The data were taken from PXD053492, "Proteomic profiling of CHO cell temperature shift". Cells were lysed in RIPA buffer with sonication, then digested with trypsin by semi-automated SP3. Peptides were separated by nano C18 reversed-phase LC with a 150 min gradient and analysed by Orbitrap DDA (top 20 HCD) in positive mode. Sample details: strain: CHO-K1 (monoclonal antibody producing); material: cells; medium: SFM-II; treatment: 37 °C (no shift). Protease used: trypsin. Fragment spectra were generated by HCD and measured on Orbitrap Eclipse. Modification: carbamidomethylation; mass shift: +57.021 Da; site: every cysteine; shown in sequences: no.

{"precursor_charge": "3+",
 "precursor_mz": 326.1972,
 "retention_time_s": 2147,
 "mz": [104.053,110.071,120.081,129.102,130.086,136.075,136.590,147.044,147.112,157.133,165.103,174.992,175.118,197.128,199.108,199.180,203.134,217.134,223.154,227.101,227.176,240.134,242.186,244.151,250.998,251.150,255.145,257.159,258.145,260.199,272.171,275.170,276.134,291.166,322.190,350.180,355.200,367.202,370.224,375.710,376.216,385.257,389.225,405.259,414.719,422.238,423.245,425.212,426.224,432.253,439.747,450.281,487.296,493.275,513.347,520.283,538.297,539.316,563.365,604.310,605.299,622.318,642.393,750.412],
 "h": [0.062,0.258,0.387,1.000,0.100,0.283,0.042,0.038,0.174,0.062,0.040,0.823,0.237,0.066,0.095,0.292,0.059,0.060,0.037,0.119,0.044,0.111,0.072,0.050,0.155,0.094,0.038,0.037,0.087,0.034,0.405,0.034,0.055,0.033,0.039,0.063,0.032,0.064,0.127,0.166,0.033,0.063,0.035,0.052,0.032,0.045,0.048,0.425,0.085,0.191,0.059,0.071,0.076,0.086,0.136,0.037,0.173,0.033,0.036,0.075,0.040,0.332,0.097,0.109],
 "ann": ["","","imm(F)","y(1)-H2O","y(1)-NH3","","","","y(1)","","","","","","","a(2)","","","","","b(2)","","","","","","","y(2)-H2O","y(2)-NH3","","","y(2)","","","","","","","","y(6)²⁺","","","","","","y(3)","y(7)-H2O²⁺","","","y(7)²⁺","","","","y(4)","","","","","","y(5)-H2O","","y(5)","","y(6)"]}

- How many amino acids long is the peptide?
  Residue count: 8.

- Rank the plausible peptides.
  LLKEAFQK (prob. 99%)
Apparently also in the isolation window: KALHIPEKLPR/4 at m/z 326.21, with 175.118: y(1), 272.171: y(2), 385.257: y(3), 450.281: b(4), 513.347: y(4), 563.365: b(5), 642.393: y(5)